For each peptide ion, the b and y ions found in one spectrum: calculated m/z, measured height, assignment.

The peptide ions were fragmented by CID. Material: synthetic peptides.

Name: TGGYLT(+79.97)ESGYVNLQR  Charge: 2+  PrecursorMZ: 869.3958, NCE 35
303.178 100 y2
379.161 70 b4
416.262 230 y3
425.233 10 y7^2
468.749 20 y8^2
492.245 140 b5
530.305 999 y4
533.270 10 y9^2
623.777 30 y10^2
629.373 490 y5
673.259 30 b6
680.319 40 y11^2
761.851 90 y12^2
790.361 80 y13^2
792.436 260 y6
802.302 220 b7
818.872 100 y14^2
849.458 639 y7
889.334 50 b8
936.490 849 y8
946.355 40 b9
1065.532 300 y9
1109.419 110 b10
1208.487 170 b11
1246.546 280 y10
1322.530 100 b12
1359.630 90 y11
1435.614 90 b13
1563.673 90 b14

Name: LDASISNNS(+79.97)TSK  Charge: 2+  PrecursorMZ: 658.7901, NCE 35
229.118 100 b2
234.145 20 y2
300.155 90 b3
335.193 20 y3
387.187 100 b4
465.700 30 y8^2
500.271 240 b5
502.191 90 y4
509.216 10 y9^2
544.735 140 y10^2
587.304 110 b6
602.248 150 y11^2
616.234 110 y5
701.346 20 b7
730.277 130 y6
815.389 30 b8
817.309 999 y7
930.393 200 y8
1017.425 140 y9
1083.435 10 b10
1088.462 80 y10
1170.467 20 b11

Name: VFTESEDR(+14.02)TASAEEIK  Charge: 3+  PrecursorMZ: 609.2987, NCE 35
247.144 70 b2
260.197 30 y2
348.192 20 b3
489.730 20 b8^2
509.780 20 y9^2
540.254 40 b9^2
564.266 100 b5
567.293 100 y10^2
575.772 60 b10^2
589.319 10 y5
631.815 30 y11^2
675.331 130 y12^2
676.351 110 y6
739.852 90 y13^2
747.388 30 y7
783.850 20 b14^2
790.376 999 y14^2
848.436 10 y8
863.910 80 y15^2

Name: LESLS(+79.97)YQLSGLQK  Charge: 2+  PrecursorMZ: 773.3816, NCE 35
243.134 210 b2
275.171 80 y2
323.200 60 y6^2
330.166 150 b3
388.255 90 y3
443.250 260 b4
445.277 470 y4
468.761 50 y8^2
532.309 999 y5
552.260 60 y9^2
610.248 130 b5
645.393 819 y6
652.318 280 y11^2
716.840 380 y12^2
901.370 210 b7
936.515 460 y8
1014.454 90 b8
1101.486 80 b9
1103.513 569 y9
1158.508 20 b10
1216.597 140 y10
1271.592 70 b11
1303.629 340 y11
1399.651 50 b12

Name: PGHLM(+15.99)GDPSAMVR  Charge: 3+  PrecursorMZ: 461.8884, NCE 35
175.119 40 y1
274.187 50 y2
276.634 90 b5^2
292.140 30 b3
305.144 20 b6^2
330.679 979 y6^2
362.658 999 b7^2
388.192 30 y7^2
405.224 220 b4
411.184 50 b8^2
416.703 30 y8^2
454.700 130 b9^2
476.265 200 y4
490.220 150 y9^2
546.762 30 y10^2
552.260 40 b5
555.739 50 b11^2
563.297 170 y5
609.281 20 b6
643.803 70 y12^2
660.350 529 y6
724.308 390 b7
775.377 10 y7
832.398 20 y8